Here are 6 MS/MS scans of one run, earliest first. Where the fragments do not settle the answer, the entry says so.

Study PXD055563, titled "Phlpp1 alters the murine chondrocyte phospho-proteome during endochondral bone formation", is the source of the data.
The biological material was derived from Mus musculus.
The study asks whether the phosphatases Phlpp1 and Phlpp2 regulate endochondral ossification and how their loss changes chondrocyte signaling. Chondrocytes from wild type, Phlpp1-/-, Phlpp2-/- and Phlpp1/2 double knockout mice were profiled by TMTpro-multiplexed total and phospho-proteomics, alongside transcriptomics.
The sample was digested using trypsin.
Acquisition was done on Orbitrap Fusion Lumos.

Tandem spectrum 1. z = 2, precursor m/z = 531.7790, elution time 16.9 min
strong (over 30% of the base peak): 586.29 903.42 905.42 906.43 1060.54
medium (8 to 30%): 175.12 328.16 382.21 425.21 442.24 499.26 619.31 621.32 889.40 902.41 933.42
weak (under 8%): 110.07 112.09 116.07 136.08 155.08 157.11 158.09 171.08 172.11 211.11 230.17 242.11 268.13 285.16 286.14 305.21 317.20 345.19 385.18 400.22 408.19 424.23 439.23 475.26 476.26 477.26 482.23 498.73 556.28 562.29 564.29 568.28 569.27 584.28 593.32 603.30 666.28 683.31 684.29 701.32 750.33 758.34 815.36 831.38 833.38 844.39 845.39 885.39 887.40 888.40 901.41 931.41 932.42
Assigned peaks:
- 175.12: y1
- 345.19: y3
- 442.24: y4
- 499.26: y5
- 586.29: y6
- 701.32: y7
- 477.26: b2
- 564.29: b3
- 621.32: b4
- 157.11: y1-H2O
- 158.09: y1-NH3
- 328.16: y3-NH3
- 424.23: y4-H2O
- 425.21: y4-NH3
- 482.23: y5-NH3
- 568.28: y6-H2O
- 569.27: y6-NH3
- 683.31: y7-H2O
- 684.29: y7-NH3
- 603.30: b4-H2O
- 593.32: a4
- 242.11: internal-SGP
- 268.13: internal-GPP(+15.99)
- 112.09: Imm-R-NH3
- 305.21: intact tag
Potential peptides:
  (+304.21)-GDSGPP(+15.99)GR (confidence 0.75)

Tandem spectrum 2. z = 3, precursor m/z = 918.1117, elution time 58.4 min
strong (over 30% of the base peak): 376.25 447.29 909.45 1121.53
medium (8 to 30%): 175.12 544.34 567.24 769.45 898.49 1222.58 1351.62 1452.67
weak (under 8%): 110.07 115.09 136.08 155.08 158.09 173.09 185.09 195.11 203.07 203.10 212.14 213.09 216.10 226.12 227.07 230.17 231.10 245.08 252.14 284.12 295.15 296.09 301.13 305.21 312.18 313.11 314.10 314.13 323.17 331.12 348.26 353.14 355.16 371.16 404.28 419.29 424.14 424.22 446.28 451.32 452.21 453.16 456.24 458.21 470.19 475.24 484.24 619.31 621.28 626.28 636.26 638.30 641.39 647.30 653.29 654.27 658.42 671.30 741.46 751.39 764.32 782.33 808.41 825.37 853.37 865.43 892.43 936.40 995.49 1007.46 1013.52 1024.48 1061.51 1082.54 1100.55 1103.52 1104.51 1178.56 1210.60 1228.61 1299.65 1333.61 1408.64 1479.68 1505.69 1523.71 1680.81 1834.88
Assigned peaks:
- 175.12: y1
- 312.18: y2
- 475.24: y3
- 638.30: y4
- 751.39: y5
- 808.41: y6
- 909.45: y7
- 1024.48: y8
- 1121.53: y9
- 1222.58: y10
- 1351.62: y11
- 1452.67: y12
- 1523.71: y13
- 376.25: b1
- 447.29: b2
- 544.34: b3
- 641.39: b4
- 769.45: b5
- 898.49: b6
- 1013.52: b7
- 1100.55: b8
- 1228.61: b9
- 1299.65: b10
- 158.09: y1-NH3
- 295.15: y2-NH3
- 458.21: y3-NH3
- 621.28: y4-NH3
- 892.43: y7-NH3
- 1007.46: y8-NH3
- 1103.52: y9-H2O
- 1333.61: y11-H2O
- 1505.69: y13-H2O
- 1082.54: b8-H2O
- 1210.60: b9-H2O
- 348.26: a1
- 419.29: a2
- 741.46: a5
- 155.08: internal-AT-H2O
- 173.09: internal-AT
- 185.09: internal-PD-CO
- 195.11: internal-PP
- 203.07: internal-DS
- 203.10: internal-TE-CO
- 213.09: internal-PD
- 216.10: internal-SQ
- 226.12: internal-PQ
- 227.07: internal-ED-H2O
- 231.10: internal-TE
- 245.08: internal-ED
- 301.13: internal-YH
- 313.11: internal-DSQ-H2O
- 314.13: internal-TPD
- 323.17: internal-PPQ
- 331.12: internal-DSQ
- 355.16: internal-PQE
- 371.16: internal-PDTG
- 452.21: internal-PPQE
- 470.19: internal-PQED
- 484.24: internal-PDTGL
- 567.24: internal-PPQED
- 647.30: internal-PDTGLY
- 654.27: internal-PPQEDS
- 110.07: Imm-H
- 136.08: Imm-Y
- 305.21: intact tag
Potential peptides:
  (+304.21)-AAPPQEDSQATETPDTGLYYHR isolated at M+1 (confidence 0.99)
Mods: a TMTpro tag on the N-terminus; Elemental formula: C113[13C]7H180N30[15N]2O42; Share of listed intensity explained: 87%; Bonds covered: 21 of 21; From protein: Nucleobindin-1 (Nucb1, Q02819); Residues: 31-52; Residues the ladder does not order: none

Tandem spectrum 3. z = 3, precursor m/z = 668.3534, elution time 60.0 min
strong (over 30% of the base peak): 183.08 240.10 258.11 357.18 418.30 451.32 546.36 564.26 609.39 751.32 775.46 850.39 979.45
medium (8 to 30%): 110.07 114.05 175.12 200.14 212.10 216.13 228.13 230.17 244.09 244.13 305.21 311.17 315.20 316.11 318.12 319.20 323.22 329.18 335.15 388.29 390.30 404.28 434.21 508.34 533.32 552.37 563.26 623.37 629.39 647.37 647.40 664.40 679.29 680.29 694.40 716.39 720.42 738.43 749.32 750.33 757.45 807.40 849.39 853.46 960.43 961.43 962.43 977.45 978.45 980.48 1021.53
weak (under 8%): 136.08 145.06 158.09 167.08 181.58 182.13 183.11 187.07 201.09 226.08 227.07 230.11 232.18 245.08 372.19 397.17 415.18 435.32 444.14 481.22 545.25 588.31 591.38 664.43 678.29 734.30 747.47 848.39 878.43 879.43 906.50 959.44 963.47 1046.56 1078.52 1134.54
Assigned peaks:
- 451.32: y1
- 552.37: y2
- 609.39: y3
- 738.43: y4
- 853.46: y5
- 418.30: b1
- 546.36: b2
- 647.40: b3
- 775.46: b4
- 906.50: b5
- 1021.53: b6
- 591.38: y3-H2O
- 720.42: y4-H2O
- 629.39: b3-H2O
- 757.45: b4-H2O
- 390.30: a1
- 747.47: a4
- 305.21: intact tag
Potential peptides:
  (+304.21)-LQTQMDQDEGTK(+304.21) isolated at M+1 (confidence 0.99)
Mods: a TMTpro tag on the N-terminus and a TMTpro tag on K12; Elemental formula: C71[13C]14H142N18[15N]4O30S; Share of listed intensity explained: 21%; Bonds covered: 11 of 11; From protein: Conserved oligomeric Golgi complex subunit 3 (Cog3, Q8CI04); Residues: 107-118; Residues the ladder does not order: none

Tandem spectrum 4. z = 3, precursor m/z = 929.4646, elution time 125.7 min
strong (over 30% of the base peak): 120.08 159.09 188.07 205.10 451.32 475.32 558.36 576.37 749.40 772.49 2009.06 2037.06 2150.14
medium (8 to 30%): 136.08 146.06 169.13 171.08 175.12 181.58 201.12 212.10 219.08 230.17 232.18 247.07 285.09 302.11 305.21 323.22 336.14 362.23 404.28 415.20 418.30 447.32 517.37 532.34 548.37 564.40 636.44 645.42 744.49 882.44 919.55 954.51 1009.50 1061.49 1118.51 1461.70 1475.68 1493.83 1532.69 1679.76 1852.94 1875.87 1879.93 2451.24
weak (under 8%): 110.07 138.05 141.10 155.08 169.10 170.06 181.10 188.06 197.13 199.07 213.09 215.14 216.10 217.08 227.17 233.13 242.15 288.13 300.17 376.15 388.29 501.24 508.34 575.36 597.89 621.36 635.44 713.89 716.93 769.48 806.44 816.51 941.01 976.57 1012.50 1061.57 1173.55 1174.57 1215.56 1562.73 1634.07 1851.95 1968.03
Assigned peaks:
- 205.10: y1
- 336.14: y2
- 362.23: b1
- 475.32: b2
- 576.37: b3
- 772.49: b5
- 919.55: b6
- 976.57: b7
- 1493.83: b11
- 954.51: b15^2+
- 2037.06: b16
- 2150.14: b17
- 2451.24: b19
- 1532.69: y12-H2O
- 558.36: b3-H2O
- 447.32: a2
- 548.37: a3
- 744.49: a5
- 2009.06: a16
- 155.08: internal-GP
- 169.13: internal-PV-CO
- 197.13: internal-PV
- 199.07: internal-ES-H2O
- 215.14: internal-LT
- 217.08: internal-ES
- 219.08: internal-DM-CO
- 247.07: internal-DM
- 300.17: internal-LW
- 302.11: internal-WD
- 415.20: internal-LWD
- 120.08: Imm-F
- 136.08: Imm-Y
- 159.09: Imm-W
- 305.21: intact tag
Potential peptides:
  (+304.21)-GLTPVFGPYTRPTESELWDMW (confidence 0.99)
Mods: a TMTpro tag on the N-terminus; Elemental formula: C124[13C]7H189N27[15N]2O36S; Precursor mass error: -1.0 ppm; Share of listed intensity explained: 55%; Bonds covered: 12 of 20; From protein: Mesoderm-specific transcript protein (Mest, Q07646); Residues: 216-236; Residues the ladder does not order: P4-V5, P8-R11, P12-S15, W18-D19

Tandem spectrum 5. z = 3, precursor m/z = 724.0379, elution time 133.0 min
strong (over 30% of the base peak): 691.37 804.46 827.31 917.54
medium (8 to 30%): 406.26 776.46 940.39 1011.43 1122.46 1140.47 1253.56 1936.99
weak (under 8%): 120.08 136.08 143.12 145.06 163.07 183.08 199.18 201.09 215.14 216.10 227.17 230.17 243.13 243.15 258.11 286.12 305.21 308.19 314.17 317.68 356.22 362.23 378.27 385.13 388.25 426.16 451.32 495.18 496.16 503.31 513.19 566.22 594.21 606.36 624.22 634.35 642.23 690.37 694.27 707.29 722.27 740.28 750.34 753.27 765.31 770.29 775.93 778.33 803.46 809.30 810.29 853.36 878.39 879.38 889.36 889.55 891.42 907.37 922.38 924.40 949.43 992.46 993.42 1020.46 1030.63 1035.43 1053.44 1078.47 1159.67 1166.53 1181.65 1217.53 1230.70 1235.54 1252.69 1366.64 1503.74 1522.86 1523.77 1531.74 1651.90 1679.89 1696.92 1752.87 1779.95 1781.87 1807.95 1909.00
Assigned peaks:
- 163.07: y2
- 642.23: y6
- 770.29: y7
- 827.31: y8
- 940.39: y9
- 1011.43: y10
- 1140.47: y11
- 1253.56: y12
- 1366.64: y13
- 406.26: b1
- 503.31: b2
- 634.35: b3
- 691.37: b4
- 804.46: b5
- 917.54: b6
- 1030.63: b7
- 1159.67: b8
- 1230.70: b9
- 1679.89: b13
- 1807.95: b14
- 1936.99: b15
- 145.06: y2-H2O
- 216.10: y3-H2O
- 624.22: y6-H2O
- 753.27: y7-NH3
- 809.30: y8-H2O
- 810.29: y8-NH3
- 922.38: y9-H2O
- 993.42: y10-H2O
- 1122.46: y11-H2O
- 1235.54: y12-H2O
- 378.27: a1
- 606.36: a3
- 776.46: a5
- 889.55: a6
- 1651.90: a13
- 1779.95: a14
- 1909.00: a15
- 183.08: internal-EA-H2O
- 199.18: internal-LL-CO
- 201.09: internal-EA
- 215.14: internal-LE-CO
- 227.17: internal-LL
- 243.13: internal-LE
- 258.11: internal-QE
- 286.12: internal-PMG
- 314.17: internal-LEA
- 356.22: internal-LLE
- 305.21: intact tag
Potential peptides:
  (+304.21)-TPMGLLLEALGQEQEAGS with a sodium ion in place of a proton (+21.982 Da); the site is not settled (confidence 0.90)

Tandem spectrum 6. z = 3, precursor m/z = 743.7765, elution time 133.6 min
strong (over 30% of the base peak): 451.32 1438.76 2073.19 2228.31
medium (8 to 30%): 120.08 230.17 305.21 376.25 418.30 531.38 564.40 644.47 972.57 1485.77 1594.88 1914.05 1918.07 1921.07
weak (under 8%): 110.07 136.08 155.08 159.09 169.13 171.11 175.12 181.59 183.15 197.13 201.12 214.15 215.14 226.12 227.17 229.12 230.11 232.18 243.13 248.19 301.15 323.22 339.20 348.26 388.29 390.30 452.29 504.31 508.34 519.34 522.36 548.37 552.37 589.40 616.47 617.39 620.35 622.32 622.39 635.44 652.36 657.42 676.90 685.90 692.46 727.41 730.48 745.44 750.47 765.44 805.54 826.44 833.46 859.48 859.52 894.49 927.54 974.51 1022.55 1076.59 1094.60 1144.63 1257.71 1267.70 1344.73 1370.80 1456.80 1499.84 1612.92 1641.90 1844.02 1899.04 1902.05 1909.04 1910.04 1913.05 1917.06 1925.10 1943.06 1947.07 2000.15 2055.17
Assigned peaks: none
Potential peptides: no peptide assigned